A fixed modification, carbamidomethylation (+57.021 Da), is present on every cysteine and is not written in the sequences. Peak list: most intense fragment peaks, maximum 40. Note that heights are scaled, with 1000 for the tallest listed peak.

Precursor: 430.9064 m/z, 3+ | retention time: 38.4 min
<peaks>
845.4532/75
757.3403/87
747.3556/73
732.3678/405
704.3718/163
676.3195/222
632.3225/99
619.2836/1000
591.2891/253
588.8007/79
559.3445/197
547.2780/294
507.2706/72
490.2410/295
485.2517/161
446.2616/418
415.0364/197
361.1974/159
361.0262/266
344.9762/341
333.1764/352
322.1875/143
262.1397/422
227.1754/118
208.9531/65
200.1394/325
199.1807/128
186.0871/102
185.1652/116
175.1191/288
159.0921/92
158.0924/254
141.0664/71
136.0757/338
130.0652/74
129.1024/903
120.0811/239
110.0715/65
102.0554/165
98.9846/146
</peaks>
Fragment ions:
m/z 262.1397: y2
m/z 333.1764: y3
m/z 446.2616: y4
m/z 559.3445: y5
m/z 361.1974: b3
m/z 490.2410: b4
m/z 619.2836: b5
m/z 732.3678: b6
m/z 845.4532: b7
m/z 591.2891: a5
m/z 704.3718: a6
m/z 102.0554: imm E
m/z 120.0811: imm F
Proposed peptides:
1) RFGEEIILAKD | 0.99
Modifications: none
Formula: C58H95N15O18
Precursor error: -0.4 ppm
Explained intensity: 45%
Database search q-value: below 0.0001
From protein: Dehydrogenase (FRAAL2449, Q0RMZ8)
Precursor neutral mass: 1289.697 Da
Residues whose order the peaks leave open: R1-G3, K10-D11

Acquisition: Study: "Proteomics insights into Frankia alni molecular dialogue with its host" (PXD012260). Taxon: Frankia alni ACN14a. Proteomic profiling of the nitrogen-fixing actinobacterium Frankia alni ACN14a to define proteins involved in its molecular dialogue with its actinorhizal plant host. Sample conditions: strain: ACN14a. The digesting enzyme was trypsin. Instrument of acquisition: Q Exactive.